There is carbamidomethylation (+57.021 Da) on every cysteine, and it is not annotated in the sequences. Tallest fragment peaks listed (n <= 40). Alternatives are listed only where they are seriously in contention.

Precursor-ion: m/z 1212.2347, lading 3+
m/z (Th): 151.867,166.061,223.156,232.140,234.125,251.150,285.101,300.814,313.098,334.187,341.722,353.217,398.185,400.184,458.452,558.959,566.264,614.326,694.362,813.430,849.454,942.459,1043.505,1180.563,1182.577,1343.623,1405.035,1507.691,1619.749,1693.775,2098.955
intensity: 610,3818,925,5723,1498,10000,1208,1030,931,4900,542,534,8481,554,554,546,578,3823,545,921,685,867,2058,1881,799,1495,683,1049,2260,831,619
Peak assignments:
232.140 → y2+
614.326 → y6+
813.430 → y8+
942.459 → y9+
1043.505 → y10+
1180.563 → y11+
1343.623 → y12+
251.150 → b2+
398.185 → b3+
849.454 → b8+
334.187 → b3-CH4SO+
1693.775 → b29-NH3++
223.156 → a2+
285.101 → internal HM(ox)
353.217 → internal PAAL
Sequence: IHM(ox)PAALVANLCDDKYNWYYHTEAQPGLDGR
How sure: good
Molecular formula: C161H236N44O49S2
Calculated mass: 3633.6769 Da
Precursor error: +1.5 ppm
Explained intensity: 73%
Backbone bonds with an ion: 10 of 30
Observed mass: 3633.682 Da
Residues the ladder does not order: I1-H2, P4-V8, A9-Y19, A24-Q25, P26-D29, G30-R31

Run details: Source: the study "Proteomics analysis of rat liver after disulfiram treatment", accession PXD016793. Species of origin: Rattus norvegicus. Experimental condition: strain: Sprague-Dawley; material: liver; treatment: disulfiram; dose: 100 mg/kg body weight; medium: standard diet; time: 12 weeks. Enzyme used for proteolysis: trypsin. The instrument was Q Exactive, and the fragmentation method was HCD.